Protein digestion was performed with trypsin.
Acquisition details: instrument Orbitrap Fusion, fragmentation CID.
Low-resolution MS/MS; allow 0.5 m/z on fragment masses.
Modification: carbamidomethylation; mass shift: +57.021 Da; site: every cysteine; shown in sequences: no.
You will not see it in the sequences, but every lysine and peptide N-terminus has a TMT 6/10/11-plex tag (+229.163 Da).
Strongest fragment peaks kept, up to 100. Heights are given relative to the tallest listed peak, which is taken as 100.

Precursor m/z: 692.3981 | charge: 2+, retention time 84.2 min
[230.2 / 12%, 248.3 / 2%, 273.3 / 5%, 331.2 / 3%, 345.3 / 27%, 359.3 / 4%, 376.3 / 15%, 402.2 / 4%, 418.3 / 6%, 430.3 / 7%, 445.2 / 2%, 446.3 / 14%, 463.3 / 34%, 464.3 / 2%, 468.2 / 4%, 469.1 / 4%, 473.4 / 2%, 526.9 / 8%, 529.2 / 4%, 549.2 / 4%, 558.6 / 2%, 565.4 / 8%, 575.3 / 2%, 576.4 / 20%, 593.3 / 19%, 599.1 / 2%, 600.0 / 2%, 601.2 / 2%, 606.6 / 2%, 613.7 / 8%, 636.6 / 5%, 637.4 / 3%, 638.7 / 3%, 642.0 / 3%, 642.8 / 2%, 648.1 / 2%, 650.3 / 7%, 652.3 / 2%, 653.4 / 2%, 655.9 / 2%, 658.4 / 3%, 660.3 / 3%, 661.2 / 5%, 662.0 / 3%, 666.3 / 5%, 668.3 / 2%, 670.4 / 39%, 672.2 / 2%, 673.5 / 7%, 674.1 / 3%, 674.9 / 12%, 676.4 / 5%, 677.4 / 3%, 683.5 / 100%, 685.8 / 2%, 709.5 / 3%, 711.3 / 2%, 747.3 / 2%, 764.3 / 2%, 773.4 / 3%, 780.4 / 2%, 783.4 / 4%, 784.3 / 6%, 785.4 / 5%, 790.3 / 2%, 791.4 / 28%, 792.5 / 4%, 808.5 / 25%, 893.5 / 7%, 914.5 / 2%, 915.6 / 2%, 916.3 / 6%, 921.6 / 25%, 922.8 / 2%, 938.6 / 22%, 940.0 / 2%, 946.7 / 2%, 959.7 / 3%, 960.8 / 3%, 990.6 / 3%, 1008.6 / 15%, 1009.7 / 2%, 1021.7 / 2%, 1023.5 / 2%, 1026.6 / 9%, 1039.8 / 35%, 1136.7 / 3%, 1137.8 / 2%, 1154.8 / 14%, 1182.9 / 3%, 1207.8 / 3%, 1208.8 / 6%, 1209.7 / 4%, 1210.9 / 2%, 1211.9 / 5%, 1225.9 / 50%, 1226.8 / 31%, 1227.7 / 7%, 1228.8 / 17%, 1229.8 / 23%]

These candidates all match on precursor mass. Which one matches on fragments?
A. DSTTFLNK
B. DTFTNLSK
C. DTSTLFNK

Which one? B, DTFTNLSK.

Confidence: 98%
Marked peaks: 683.5 (parent-H2O++); 1039.8 (y7); 463.3 (y2); 791.4 (y5 or b5-NH3); 345.3 (b1); 921.6 (b6); 808.5 (b5); 938.6 (y6); 576.4 (y3); 593.3 (b3); 1008.6 (b7); 376.3 (y1); 446.3 (b2); 565.4 (a3); 893.5 (a6); 673.5 (y4-NH3); 418.3 (a2); 676.4 (b4-H2O); 359.3 (y1-NH3); 990.6 (b7-H2O); 677.4 (b4-H2O 13C); 922.8 (b6 13C); 575.3 (b3-H2O); 1021.7 (y7-H2O); 464.3 (y2 13C); 1009.7 (b7 13C)